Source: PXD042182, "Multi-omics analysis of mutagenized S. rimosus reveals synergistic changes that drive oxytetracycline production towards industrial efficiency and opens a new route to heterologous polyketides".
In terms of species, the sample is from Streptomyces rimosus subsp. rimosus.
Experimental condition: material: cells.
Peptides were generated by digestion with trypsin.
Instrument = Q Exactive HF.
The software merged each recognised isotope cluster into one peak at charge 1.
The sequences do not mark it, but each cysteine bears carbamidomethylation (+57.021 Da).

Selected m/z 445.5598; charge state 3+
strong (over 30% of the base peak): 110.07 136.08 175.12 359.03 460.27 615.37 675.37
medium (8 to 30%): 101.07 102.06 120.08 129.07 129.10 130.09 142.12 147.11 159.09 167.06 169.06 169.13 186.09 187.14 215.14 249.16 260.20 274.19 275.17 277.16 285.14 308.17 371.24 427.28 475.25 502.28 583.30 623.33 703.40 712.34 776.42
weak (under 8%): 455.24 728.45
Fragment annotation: y1 (175.12), y2 (274.19), y3 (460.27), y4 (623.33), b3 (308.17), b4 (455.24), b5 (583.30), b6 (712.34), int. HF (285.14), imm Q (101.07), imm E (102.06), imm H (110.07), imm F (120.08), imm Y (136.08), imm W (159.09)
Proposed peptide: AVHFQEYWVR
Chance of being right: 0.99
Other contenders: none
Mods: none
Calculated monoisotopic mass: 1333.6568 Da
Intensity explained: 46%
Cleavages seen: 7 of 9
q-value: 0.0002
Protein match: Phosphoenolpyruvate transferase (cofD, A0ABY3Z5N9)
Position in protein: 151-160
Residues the ladder does not order: A1-H3